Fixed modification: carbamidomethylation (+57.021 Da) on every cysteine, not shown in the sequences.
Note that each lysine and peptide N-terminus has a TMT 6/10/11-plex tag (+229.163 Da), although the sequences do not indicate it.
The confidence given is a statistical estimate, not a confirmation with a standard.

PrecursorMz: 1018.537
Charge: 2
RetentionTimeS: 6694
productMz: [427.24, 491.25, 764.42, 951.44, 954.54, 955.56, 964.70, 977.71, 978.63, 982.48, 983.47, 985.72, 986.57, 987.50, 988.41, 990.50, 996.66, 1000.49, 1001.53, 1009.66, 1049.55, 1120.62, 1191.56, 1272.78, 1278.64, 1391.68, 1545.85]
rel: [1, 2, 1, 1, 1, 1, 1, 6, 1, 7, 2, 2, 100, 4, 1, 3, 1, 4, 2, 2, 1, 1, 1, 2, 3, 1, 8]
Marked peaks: 1545.85 is y17, 987.50 is b8, 1278.64 is y14, 1272.78 is b11, 491.25 is b2, 988.41 is b8 13C, 764.42 is y8
ID: NM[Oxidation]PGLSAATLASLGGTSSR
Probability: 90%
Chemical formula: C81[13C]4H147N24[15N]O30S
Explained intensity: 12%
Cleavages seen: 4 of 18
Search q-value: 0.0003
Neutral mass: 2035.059 Da
Stretches of unproven order: N1-M2, P3-L5, S6-A8, T9-A11, S12-R19

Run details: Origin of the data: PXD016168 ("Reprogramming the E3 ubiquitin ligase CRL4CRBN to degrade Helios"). In terms of species, the sample is from Homo sapiens. Protein cleavage by trypsin. Measured on Orbitrap Fusion Lumos (CID). Low-resolution MS/MS; allow 0.5 m/z on fragment masses.